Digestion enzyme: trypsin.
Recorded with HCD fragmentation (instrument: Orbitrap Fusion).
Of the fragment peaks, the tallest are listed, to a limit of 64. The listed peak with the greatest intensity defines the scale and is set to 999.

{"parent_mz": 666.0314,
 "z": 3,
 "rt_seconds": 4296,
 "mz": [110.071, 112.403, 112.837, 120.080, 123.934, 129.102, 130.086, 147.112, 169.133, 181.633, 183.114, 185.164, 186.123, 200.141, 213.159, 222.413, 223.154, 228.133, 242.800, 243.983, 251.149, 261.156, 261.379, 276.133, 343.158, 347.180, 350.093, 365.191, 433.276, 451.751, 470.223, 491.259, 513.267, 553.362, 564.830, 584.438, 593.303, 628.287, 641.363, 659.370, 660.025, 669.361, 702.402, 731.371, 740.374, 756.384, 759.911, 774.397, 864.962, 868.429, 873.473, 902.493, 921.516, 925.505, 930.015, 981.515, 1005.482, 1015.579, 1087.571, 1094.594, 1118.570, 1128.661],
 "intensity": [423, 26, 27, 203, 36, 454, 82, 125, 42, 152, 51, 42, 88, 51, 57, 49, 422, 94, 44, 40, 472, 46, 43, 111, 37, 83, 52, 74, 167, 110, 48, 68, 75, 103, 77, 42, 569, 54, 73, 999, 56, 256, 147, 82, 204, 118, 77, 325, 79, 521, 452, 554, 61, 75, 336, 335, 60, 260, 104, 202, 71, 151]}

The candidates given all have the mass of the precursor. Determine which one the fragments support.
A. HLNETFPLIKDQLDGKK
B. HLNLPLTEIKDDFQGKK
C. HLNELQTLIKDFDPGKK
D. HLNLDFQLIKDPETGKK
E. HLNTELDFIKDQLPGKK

HLNLDFQLIKDPETGKK, choice D.

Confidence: 99%
Assigned peaks: 110.071 [Imm-H] | 120.080 [Imm-F] | 129.102 [y1-H2O+] | 130.086 [y1-NH3+] | 147.112 [y1+] | 186.123 [internal-GK] | 200.141 [internal-LN-CO] | 223.154 [a2+] | 228.133 [internal-LN] | 251.149 [b2+] | 276.133 [internal-FQ] | 343.158 [internal-NLD] | 347.180 [b3-H2O+] | 365.191 [b3+] | 433.276 [y4+] | 451.751 [y8++] | 470.223 [internal-KDPE] | 491.259 [b8++] | 513.267 [internal-PETGK] | 564.830 [y10++] | 593.303 [b5+] | 641.363 [y6-H2O+] | 659.370 [y6+] | 660.025 [parent-H2O+++] | 669.361 [b11++] | 702.402 [y12++] | 740.374 [b6+] | 756.384 [y7-H2O+] | 759.911 [y13++] | 774.397 [y7+] | 864.962 [y15-NH3++] | 868.429 [b7+] | 873.473 [y15++] | 902.493 [y8+] | 930.015 [y16++] | 981.515 [b8+] | 1015.579 [y9+] | 1094.594 [b9+] | 1128.661 [y10+]